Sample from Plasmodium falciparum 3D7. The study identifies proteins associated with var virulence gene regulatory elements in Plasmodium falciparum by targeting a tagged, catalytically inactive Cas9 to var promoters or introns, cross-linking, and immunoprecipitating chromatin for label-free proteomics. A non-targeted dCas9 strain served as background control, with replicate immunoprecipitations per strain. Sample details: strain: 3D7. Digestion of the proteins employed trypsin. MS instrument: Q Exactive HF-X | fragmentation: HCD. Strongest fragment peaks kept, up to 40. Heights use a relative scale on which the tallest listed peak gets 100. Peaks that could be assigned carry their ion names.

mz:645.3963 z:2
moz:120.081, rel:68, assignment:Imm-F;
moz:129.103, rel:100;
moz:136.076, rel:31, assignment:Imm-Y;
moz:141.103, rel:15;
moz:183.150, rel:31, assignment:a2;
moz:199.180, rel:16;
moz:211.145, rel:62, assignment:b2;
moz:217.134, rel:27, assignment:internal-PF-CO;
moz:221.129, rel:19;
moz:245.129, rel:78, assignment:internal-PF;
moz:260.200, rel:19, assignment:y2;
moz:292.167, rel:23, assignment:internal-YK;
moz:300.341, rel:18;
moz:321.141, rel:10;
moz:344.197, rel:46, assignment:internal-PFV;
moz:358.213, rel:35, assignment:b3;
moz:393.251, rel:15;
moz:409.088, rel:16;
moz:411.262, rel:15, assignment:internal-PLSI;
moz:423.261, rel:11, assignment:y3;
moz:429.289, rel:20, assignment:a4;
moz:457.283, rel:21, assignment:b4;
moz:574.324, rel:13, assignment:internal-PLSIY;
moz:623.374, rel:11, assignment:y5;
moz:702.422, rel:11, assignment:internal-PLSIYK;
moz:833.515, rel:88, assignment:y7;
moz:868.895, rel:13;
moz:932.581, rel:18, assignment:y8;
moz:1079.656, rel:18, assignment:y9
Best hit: LPFVPLSIYKL - very strong, 99%
Mods: none | Mass error: -1.1 ppm | Cleavages seen: 6 of 10 | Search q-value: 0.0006 | From protein: Aminomethyltransferase, mitochondrial, putative (PF3D7_1365500, Q8I6T0) | Measured neutral mass: 1288.778 Da